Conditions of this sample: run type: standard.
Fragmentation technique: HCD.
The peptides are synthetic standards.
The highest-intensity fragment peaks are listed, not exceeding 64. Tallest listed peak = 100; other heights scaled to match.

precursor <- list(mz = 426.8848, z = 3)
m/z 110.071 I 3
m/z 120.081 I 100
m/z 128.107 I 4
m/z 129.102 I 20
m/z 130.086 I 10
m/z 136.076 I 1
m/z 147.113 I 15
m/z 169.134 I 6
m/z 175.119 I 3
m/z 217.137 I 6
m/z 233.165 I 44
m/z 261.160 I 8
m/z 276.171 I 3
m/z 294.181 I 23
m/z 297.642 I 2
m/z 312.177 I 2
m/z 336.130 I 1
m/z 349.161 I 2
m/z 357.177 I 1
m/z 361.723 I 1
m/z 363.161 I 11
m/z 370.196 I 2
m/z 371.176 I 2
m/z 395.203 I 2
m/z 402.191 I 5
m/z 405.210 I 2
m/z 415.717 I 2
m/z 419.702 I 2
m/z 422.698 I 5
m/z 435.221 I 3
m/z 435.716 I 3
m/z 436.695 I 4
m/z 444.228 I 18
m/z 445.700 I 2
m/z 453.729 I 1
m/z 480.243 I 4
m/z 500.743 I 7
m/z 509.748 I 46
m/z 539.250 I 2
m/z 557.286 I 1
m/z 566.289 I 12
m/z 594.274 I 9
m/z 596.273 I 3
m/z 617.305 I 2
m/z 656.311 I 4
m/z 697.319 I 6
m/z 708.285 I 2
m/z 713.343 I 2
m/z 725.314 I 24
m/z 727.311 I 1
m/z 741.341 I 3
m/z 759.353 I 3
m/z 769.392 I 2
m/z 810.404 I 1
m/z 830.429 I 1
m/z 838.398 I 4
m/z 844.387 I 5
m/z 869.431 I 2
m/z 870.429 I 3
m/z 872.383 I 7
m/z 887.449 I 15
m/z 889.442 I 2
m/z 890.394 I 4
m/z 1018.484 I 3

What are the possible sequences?
FLMGGRHGEFK (prob. 99%)

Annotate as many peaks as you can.
H immonium at 110.071, F immonium at 120.081, y1-H2O at 129.102, y1-NH3 at 130.086, y1 at 147.113, a2 at 233.165, b2 at 261.160, y2-H2O at 276.171, y2 at 294.181, int(MGGR) at 402.191, y3-H2O at 405.210, y7²⁺ at 415.717, y8-H2O²⁺ at 435.221, y8-NH3²⁺ at 435.716, y8²⁺ at 444.228, y4 at 480.243, y9-H2O²⁺ at 500.743, y9²⁺ at 509.748, y10-H2O²⁺ at 557.286, y10²⁺ at 566.289, y5 at 617.305, y7 at 830.429, y8-H2O at 869.431, y8-NH3 at 870.429, y8 at 887.449, y9 at 1018.484

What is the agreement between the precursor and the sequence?
The calculated m/z equals 426.8852; accordingly, the error equals -1.0 ppm.

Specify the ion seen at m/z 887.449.
m/z 887.449 corresponds to y8, i.e. the last 8 residues (GGRHGEFK), charge 1+.

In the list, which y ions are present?
y1, y2, y4, y5, y7, y8, y9 and y10.

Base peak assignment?
The m/z 120.081 peak is F immonium, meaning the immonium ion of phenylalanine.